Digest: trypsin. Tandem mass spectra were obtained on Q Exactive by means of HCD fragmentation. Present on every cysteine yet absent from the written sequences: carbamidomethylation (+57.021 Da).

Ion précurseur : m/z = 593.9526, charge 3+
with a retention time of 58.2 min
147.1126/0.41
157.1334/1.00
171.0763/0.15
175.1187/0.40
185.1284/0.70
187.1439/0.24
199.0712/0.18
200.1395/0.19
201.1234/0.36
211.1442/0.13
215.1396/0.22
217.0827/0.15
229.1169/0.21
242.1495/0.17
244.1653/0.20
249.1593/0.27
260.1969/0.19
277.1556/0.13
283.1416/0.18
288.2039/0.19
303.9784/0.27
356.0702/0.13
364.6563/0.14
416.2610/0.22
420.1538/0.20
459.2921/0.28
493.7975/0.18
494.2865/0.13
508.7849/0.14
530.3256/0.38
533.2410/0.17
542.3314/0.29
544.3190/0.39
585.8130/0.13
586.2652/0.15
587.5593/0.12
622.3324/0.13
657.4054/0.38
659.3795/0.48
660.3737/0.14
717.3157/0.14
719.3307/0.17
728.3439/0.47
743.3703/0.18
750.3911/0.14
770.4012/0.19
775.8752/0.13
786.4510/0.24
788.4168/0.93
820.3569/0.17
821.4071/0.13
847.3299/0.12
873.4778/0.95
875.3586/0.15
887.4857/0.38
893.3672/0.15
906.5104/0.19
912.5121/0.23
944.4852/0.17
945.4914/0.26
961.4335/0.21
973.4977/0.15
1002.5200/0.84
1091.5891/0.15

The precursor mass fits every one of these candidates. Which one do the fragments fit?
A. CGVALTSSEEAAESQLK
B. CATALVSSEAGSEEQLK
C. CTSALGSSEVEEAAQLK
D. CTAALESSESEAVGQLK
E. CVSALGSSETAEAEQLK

C, that is, CTSALGSSEVEEAAQLK.

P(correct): 0.99
Fragment assignments:
m/z 788.4168: y7
m/z 659.3795: y6
m/z 147.1126: y1
m/z 887.4857: y8
m/z 530.3256: y5
m/z 459.2921: y4
m/z 420.1538: b4
m/z 770.4012: y7-H2O
m/z 260.1969: y2
m/z 533.2410: b5
m/z 242.1495: internal-ALG
m/z 875.3586: b9-H2O
m/z 893.3672: b9